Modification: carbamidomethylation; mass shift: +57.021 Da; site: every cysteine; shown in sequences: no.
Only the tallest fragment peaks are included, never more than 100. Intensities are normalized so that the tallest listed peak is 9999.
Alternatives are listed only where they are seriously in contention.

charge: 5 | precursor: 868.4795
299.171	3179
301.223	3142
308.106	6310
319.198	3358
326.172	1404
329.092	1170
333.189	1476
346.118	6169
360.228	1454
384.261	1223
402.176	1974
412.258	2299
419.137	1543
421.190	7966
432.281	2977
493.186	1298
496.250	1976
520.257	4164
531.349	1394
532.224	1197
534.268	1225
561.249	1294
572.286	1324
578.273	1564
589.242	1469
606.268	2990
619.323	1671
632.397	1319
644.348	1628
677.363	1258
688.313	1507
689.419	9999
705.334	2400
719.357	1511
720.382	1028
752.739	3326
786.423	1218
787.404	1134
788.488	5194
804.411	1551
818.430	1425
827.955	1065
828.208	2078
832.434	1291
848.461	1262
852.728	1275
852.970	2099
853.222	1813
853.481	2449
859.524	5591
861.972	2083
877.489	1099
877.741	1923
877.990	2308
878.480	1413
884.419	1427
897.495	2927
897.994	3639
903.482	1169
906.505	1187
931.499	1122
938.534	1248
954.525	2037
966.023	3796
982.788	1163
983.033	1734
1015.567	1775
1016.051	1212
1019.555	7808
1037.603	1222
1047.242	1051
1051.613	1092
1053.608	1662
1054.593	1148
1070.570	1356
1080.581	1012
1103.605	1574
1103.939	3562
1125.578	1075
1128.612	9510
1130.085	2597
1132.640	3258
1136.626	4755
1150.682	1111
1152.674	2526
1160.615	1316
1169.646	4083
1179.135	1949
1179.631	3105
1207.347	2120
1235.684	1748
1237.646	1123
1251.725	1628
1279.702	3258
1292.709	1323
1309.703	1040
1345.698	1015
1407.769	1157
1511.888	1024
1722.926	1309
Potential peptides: {"LLGQCFLVVVATRNPSLLTPEVHASLDKFLCAVGTVLTAK": 0.99}
Modifications: only the fixed ones
Molecular formula: C196H325N51O55S2
Calculated mass: 4337.3644 Da
Cleavages seen: 26 of 39
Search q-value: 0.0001
Neutral mass: 4337.361 Da
Peak labels: internal LGQ 299.171; internal CF 308.106; y3 319.198; internal PEV 326.172; internal GQC 346.118; internal FLV 360.228; a4 384.261; b4 412.258; internal CFL 421.190; y4 432.281; internal GQCF 493.186; internal CFLV 520.257; y5 531.349; internal PEVHA 534.268; b5 572.286; y6 632.397; y18^3+ 644.348; y19^3+ 677.363; y7 689.419; b6 719.357; y20^3+ 720.382; y21^3+ 752.739; y22^3+ 786.423; y8 788.488; b7 832.434; y16-18^2+ 852.970; y9 859.524; y16^2+ 861.972; b16^2+ 878.480; y17^2+ 897.495; y17^2+ isotope 897.994; b8 931.499; y18^2+ 966.023; y19^2+ 1015.567; y10 1019.555; y30^3+ 1070.570; y31^3+ 1103.605; y31^3+ isotope 1103.939; y21^2+ 1128.612; y11 1132.640; y32^3+ 1136.626; b31^3+ 1160.615; y33^3+ 1169.646; y22^2+ 1179.135; y22^2+ isotope 1179.631; y34^3+ 1207.347; y23^2+ 1235.684; y12 1279.702; y36^3+ 1309.703; y16 1722.926

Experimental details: The sample analysed here came from Taeniopygia guttata. The sample: run type: fraction series; extract: RIPA buffer protein extract, SDS-PAGE in-gel tryptic digest. Protease used: trypsin. Fragment spectra were generated by HCD and measured on Q Exactive.